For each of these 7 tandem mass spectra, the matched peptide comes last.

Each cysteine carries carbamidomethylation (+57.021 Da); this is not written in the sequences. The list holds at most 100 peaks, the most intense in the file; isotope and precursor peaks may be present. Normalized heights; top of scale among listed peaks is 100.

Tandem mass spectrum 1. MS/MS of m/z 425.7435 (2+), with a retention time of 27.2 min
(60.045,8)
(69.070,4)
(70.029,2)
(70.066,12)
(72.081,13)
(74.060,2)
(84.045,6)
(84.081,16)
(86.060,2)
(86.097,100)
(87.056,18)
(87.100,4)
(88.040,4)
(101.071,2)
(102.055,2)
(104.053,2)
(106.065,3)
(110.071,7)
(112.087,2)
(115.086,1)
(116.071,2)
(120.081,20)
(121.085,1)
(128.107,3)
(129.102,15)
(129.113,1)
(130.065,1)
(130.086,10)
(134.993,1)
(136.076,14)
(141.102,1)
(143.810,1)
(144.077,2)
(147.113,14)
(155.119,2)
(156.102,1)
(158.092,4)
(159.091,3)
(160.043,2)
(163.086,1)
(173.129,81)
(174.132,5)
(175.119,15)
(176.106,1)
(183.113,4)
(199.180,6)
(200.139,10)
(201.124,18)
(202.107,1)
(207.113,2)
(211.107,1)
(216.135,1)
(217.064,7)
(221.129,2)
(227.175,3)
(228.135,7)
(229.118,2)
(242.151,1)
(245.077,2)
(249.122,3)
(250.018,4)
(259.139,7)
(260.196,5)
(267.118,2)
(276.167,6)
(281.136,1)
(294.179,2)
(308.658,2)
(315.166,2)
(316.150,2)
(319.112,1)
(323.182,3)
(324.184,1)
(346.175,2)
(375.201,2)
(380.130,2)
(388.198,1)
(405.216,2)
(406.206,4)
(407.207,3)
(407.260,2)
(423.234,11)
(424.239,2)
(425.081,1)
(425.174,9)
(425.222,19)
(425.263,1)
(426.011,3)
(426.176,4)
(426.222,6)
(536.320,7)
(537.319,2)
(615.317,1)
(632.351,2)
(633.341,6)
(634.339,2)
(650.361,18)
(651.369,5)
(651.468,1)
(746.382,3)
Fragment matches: 60.05 -> a1, 74.06 -> imm(T), 86.10 -> imm(L/I), 87.06 -> imm(N), 87.10 -> imm(L/I) M+1, 112.09 -> imm(R-NH3), 120.08 -> imm(F), 121.09 -> imm(F) M+1, 129.11 -> imm(R), 158.09 -> y1-NH3, 173.13 -> a2, 174.13 -> a2 M+1, 175.12 -> y1, 183.11 -> b2-H2O, 200.14 -> int. LN-CO, 201.12 -> b2, 221.13 -> int. FT-CO, 228.14 -> int. LN, 249.12 -> int. FT, 259.14 -> y2-NH3, 276.17 -> y2, 315.17 -> b3, 375.20 -> int. NLF, 406.21 -> y3-NH3, 423.23 -> y3, 424.24 -> y3 M+1, 536.32 -> y4, 537.32 -> y4 M+1, 632.35 -> y5-H2O, 633.34 -> y5-NH3, 634.34 -> y5-NH3 M+1, 650.36 -> y5, 651.37 -> y5 M+1
Sequences that fit: {"SLNLFTR": 0.99}
Explained intensity: 59%
Order not shown by the fragments: S1-L2

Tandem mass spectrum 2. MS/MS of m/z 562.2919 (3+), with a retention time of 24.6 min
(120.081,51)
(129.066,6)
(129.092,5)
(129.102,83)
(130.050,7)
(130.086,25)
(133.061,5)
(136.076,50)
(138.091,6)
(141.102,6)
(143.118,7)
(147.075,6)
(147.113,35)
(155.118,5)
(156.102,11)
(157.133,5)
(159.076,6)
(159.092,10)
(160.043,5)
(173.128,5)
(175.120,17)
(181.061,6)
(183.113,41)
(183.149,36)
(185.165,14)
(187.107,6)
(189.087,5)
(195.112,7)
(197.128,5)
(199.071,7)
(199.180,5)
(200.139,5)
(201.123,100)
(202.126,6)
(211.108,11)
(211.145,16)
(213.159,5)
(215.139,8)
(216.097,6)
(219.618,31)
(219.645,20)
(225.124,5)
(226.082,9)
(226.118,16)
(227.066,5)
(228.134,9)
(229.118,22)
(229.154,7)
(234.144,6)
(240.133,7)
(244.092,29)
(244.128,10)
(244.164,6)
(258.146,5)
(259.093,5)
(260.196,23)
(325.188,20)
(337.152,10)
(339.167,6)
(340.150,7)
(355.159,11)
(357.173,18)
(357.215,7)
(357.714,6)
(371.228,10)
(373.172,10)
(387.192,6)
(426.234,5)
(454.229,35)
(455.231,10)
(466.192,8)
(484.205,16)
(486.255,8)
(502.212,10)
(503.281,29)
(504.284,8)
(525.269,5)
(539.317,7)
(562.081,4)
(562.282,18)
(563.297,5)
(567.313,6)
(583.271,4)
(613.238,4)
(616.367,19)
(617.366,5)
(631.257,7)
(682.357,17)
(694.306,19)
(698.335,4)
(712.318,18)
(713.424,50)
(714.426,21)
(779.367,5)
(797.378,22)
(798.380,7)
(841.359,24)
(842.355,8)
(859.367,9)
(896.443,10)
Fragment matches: 129.10 -> y1-H2O, 130.09 -> y1-NH3, 147.11 -> y1, 201.12 -> a2, 202.13 -> a2 M+1, 211.11 -> b2-H2O, 229.12 -> b2, 260.20 -> y2, 325.19 -> int. PIN, 340.15 -> b3-H2O, 355.16 -> int. EDK-H2O, 357.22 -> y6^2, 357.71 -> y6^2 M+1, 371.23 -> y3-H2O, 373.17 -> int. EDK, 454.23 -> int. PINE, 455.23 -> int. PINE M+1, 486.26 -> y4-NH3, 502.21 -> int. EDKE, 503.28 -> y4, 504.28 -> y4 M+1, 567.31 -> int. PINEL, 583.27 -> b5-H2O, 616.37 -> y5, 617.37 -> y5 M+1, 712.32 -> b6-H2O, 713.42 -> y6, 714.43 -> y6 M+1, 841.36 -> b7-H2O, 842.36 -> b7-H2O M+1, 859.37 -> b7
Sequences that fit: {"EVEDKEEIPINELK": 0.99}
Explained intensity: 46%
Order not shown by the fragments: E1-V2, E3-E7, N11-E12

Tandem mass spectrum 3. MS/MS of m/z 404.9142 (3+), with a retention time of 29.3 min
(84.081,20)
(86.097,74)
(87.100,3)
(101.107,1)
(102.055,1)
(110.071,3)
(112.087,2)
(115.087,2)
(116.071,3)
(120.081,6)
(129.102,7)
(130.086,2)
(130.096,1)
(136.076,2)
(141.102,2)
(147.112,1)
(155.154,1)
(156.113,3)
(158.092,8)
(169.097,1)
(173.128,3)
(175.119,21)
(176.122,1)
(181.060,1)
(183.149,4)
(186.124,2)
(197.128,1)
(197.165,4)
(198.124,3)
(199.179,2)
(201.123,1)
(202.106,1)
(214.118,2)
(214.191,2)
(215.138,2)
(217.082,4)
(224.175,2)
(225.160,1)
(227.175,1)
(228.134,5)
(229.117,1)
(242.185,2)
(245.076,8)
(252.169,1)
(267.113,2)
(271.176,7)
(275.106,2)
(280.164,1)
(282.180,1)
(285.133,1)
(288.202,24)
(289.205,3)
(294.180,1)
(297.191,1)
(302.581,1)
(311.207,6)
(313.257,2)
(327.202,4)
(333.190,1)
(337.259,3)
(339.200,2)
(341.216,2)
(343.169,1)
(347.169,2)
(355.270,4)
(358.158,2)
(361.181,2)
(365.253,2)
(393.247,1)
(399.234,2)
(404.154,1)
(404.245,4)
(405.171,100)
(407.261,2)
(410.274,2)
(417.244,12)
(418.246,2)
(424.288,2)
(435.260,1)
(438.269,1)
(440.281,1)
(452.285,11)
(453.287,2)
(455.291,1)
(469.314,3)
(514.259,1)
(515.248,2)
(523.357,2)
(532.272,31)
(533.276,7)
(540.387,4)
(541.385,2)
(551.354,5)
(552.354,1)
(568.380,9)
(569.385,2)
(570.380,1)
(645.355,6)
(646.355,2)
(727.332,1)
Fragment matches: 84.08 -> imm(K-NH3), 86.10 -> imm(L/I), 87.10 -> imm(L/I) M+1, 101.11 -> a1, 102.06 -> imm(E), 112.09 -> imm(R-NH3), 158.09 -> y1-NH3, 175.12 -> y1, 176.12 -> y1 M+1, 186.12 -> int. NV-CO, 199.18 -> int. LI-CO, 201.12 -> int. ID-CO, 214.12 -> int. NV, 214.19 -> a2, 217.08 -> int. DE-CO, 224.18 -> b2-H2O, 225.16 -> b2-NH3, 227.18 -> int. LI, 228.13 -> int. IN, 229.12 -> int. ID, 242.19 -> b2, 245.08 -> int. DE, 271.18 -> y2-NH3, 288.20 -> y2, 289.21 -> y2 M+1, 327.20 -> int. INV, 337.26 -> b3-H2O, 341.22 -> int. LIN, 355.27 -> b3, 358.16 -> int. IDE, 399.23 -> y3-H2O, 417.24 -> y3, 418.25 -> y3 M+1, 452.29 -> b4-NH3, 453.29 -> b4-NH3 M+1, 469.31 -> b4, 514.26 -> y4-H2O, 515.25 -> y4-NH3, 532.27 -> y4, 533.28 -> y4 M+1, 540.39 -> a5, 551.35 -> b5-NH3, 552.35 -> b5-NH3 M+1, 568.38 -> b5, 569.39 -> b5 M+1, 645.36 -> y5, 646.36 -> y5 M+1
Sequences that fit: {"KLINVIDELR": 0.99}
Explained intensity: 61%
Order not shown by the fragments: K1-L2

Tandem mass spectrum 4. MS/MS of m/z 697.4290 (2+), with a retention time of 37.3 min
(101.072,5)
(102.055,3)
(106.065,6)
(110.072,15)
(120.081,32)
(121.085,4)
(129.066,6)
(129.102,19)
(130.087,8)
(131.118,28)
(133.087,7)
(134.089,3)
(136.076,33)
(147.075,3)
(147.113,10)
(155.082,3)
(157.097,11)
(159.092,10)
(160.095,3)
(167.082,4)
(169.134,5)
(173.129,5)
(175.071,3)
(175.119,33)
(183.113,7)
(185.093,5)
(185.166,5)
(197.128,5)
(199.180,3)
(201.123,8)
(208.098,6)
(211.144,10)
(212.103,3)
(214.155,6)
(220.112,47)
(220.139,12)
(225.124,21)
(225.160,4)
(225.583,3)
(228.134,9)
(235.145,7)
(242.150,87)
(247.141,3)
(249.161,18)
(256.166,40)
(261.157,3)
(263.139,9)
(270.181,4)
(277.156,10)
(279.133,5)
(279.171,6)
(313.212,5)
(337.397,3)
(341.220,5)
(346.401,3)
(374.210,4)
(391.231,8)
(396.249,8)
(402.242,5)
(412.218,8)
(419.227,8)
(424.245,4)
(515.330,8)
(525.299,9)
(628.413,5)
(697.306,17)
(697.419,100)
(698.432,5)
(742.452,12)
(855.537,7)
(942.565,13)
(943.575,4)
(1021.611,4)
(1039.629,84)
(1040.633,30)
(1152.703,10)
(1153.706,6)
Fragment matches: 101.07 -> imm(Q), 175.12 -> y1, 214.16 -> a2, 225.12 -> b2-NH3, 242.15 -> b2, 402.24 -> y3, 412.22 -> int. PSLN, 515.33 -> y4, 525.30 -> int. PSLNI, 628.41 -> y5, 742.45 -> y6, 855.54 -> y7, 942.57 -> y8, 943.58 -> y8 M+1, 1021.61 -> y9-H2O, 1039.63 -> y9, 1040.63 -> y9 M+1, 1152.70 -> y10, 1153.71 -> y10 M+1
Sequences that fit: {"LQIPSLNIIQVR": 0.99}
Explained intensity: 36%
Order not shown by the fragments: L1-Q2, Q10-V11

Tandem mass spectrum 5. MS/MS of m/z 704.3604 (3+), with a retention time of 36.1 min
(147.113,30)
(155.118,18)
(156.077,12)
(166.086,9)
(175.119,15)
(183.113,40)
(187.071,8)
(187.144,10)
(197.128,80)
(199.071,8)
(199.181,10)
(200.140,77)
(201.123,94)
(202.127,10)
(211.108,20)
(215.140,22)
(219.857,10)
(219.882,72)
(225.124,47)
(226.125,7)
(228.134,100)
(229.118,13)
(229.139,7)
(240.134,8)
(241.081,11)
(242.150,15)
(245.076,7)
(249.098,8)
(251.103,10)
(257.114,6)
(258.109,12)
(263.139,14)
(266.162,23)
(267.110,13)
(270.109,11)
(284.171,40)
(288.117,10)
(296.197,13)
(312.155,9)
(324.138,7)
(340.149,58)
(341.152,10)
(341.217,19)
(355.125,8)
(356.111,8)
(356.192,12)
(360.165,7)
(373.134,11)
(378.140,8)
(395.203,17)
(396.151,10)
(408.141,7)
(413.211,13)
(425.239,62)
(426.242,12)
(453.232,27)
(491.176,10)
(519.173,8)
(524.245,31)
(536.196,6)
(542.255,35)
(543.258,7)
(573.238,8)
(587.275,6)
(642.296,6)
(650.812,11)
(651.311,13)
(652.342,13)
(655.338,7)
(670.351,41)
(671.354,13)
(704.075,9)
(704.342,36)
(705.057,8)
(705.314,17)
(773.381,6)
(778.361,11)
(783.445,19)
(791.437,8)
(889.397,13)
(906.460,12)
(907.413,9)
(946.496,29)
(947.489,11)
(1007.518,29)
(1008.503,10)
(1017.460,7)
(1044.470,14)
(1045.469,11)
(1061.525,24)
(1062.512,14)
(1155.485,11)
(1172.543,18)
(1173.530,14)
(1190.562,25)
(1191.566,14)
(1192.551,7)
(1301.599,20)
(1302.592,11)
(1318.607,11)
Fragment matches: 147.11 -> y1, 197.13 -> a2, 225.12 -> b2, 226.13 -> b2 M+1, 266.16 -> y2-H2O, 284.17 -> y2, 312.16 -> a3, 340.15 -> b3, 341.15 -> b3 M+1, 341.22 -> int. ILN, 355.13 -> int. QED-H2O, 356.19 -> int. NIQ, 373.13 -> int. QED, 378.14 -> int. EEH-H2O, 395.20 -> y3-H2O, 396.15 -> int. EEH, 408.14 -> int. EDY, 413.21 -> y3, 425.24 -> a4, 426.24 -> a4 M+1, 453.23 -> b4, 524.25 -> y4-H2O, 536.20 -> int. QEDY, 542.26 -> y4, 543.26 -> y4 M+1, 587.28 -> y9-NH3^2, 650.81 -> y10-H2O^2, 651.31 -> y10-NH3^2, 652.34 -> y5-H2O, 670.35 -> y5, 671.35 -> y5 M+1, 773.38 -> y12^2, 783.45 -> y6, 946.50 -> y7, 1061.53 -> y8, 1172.54 -> y9-H2O, 1173.53 -> y9-NH3, 1190.56 -> y9, 1191.57 -> y9 M+1, 1301.60 -> y10-NH3, 1302.59 -> y10-NH3 M+1, 1318.61 -> y10
Sequences that fit: {"[Gln->pyro-Glu]-QIDILNIQEDYIKEEHK": 0.99}
Explained intensity: 47%
Order not shown by the fragments: Q1-I2, N6-I7

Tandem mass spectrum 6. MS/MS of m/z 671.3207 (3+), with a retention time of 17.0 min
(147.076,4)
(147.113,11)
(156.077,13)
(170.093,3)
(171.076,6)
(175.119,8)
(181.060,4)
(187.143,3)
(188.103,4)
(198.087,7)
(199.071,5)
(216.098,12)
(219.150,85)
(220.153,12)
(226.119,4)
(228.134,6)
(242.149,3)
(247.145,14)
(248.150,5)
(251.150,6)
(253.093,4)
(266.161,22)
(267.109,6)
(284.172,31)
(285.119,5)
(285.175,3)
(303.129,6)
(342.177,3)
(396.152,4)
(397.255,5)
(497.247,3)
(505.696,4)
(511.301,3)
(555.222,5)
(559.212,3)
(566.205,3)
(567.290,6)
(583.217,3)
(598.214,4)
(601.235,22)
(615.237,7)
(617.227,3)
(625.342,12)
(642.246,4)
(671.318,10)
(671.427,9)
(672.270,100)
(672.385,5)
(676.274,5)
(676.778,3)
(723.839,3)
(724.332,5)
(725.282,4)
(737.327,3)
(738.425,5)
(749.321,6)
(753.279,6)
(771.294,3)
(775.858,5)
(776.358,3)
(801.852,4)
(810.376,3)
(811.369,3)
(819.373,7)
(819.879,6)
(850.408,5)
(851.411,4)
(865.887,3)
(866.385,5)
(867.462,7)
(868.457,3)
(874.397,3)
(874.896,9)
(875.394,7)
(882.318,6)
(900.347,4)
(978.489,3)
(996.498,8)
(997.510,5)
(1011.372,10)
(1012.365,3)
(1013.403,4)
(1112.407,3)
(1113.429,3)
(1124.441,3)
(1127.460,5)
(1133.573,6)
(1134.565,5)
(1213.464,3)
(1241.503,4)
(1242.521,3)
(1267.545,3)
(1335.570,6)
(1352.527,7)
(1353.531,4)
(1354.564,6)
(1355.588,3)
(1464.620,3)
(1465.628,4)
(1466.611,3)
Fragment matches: 147.11 -> y1, 219.15 -> a2, 220.15 -> a2 M+1, 247.15 -> b2, 248.15 -> b2 M+1, 266.16 -> y2-H2O, 284.17 -> y2, 285.12 -> int. QSS-H2O, 285.18 -> y2 M+1, 303.13 -> int. QSS, 342.18 -> int. INN, 396.15 -> int. HEE, 397.26 -> y3, 511.30 -> y4, 567.29 -> y9^2, 625.34 -> y5, 671.32 -> prec^3, 723.84 -> y12-NH3^2, 738.43 -> y6, 775.86 -> y13^2, 776.36 -> y13^2 M+1, 810.38 -> y14-H2O^2, 819.37 -> y14^2, 819.88 -> y14^2 M+1, 867.46 -> y7, 874.40 -> y15-H2O^2, 874.90 -> y15-NH3^2, 875.39 -> y15-NH3^2 M+1, 978.49 -> y8-H2O, 996.50 -> y8, 997.51 -> y8 M+1, 1127.46 -> b10-H2O, 1133.57 -> y9
Sequences that fit: {"FVQSSQSDHEEINNLHK": 0.99}
Explained intensity: 43%
Order not shown by the fragments: F1-V2, S5-D8

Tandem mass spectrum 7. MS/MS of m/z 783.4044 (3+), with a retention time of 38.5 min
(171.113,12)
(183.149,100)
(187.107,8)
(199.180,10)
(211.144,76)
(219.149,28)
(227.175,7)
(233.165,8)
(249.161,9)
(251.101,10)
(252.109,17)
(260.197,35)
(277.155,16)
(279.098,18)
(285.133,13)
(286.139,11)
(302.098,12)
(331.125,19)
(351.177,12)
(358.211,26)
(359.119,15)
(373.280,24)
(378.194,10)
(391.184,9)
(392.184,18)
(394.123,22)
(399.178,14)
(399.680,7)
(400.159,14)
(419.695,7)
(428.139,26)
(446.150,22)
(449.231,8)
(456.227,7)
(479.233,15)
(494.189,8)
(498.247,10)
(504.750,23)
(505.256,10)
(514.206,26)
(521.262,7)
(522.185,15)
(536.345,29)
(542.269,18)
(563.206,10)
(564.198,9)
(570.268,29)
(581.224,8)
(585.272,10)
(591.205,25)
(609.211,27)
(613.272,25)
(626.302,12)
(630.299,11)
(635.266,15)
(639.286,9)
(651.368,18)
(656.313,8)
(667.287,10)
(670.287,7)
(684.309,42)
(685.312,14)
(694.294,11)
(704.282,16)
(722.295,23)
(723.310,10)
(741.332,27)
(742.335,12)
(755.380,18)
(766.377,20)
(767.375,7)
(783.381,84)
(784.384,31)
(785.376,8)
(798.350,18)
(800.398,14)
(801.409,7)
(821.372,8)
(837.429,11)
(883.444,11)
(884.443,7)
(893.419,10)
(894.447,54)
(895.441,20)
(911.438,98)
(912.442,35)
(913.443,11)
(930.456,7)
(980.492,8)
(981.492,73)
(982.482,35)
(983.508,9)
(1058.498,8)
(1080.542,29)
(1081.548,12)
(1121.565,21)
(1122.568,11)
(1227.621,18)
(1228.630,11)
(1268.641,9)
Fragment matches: 171.11 -> b2, 260.20 -> y2, 302.10 -> int. ADD, 331.13 -> int. SGAD, 351.18 -> int. HNV, 358.21 -> int. PLF, 359.12 -> int. GADD, 373.28 -> y3, 392.18 -> int. DYL, 394.12 -> int. DDY, 399.18 -> int. FHN, 400.16 -> int. DFH, 456.23 -> b8^2, 479.23 -> int. HNVQ, 498.25 -> int. FHNV, 504.75 -> b9^2, 505.26 -> b9^2 M+1, 514.21 -> int. DFHN, 536.35 -> y4, 542.27 -> a5, 570.27 -> b5, 626.30 -> b11-NH3^2, 651.37 -> y5, 656.31 -> a6, 667.29 -> b6-NH3, 684.31 -> b6, 685.31 -> b6 M+1, 837.43 -> y7, 883.44 -> a8, 884.44 -> a8 M+1, 893.42 -> b8-H2O, 894.45 -> y8, 911.44 -> b8, 912.44 -> b8 M+1, 913.44 -> b8 M+2, 981.49 -> y9, 1080.54 -> y10, 1081.55 -> y10 M+1, 1121.57 -> b10, 1122.57 -> b10 M+1, 1227.62 -> y11, 1228.63 -> y11 M+1, 1268.64 -> b11
Sequences that fit: {"GIDFHNVQPLFVSGADDYLIK": 0.99}
Explained intensity: 48%
Order not shown by the fragments: G1-I2, D3-H5, V7-Q8, A15-D16, I20-K21

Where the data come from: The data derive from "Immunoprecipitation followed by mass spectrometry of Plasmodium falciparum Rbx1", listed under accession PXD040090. Taxon: Plasmodium falciparum 3D7. Experimental condition: genotype: episomal PfRbx1-myc expression; treatment: Myc-Trap immunoprecipitation; extract: anti-Myc immunoprecipitate eluate. Proteins were subjected to digestion with trypsin. Fragment spectra were generated by HCD and measured on Q Exactive HF.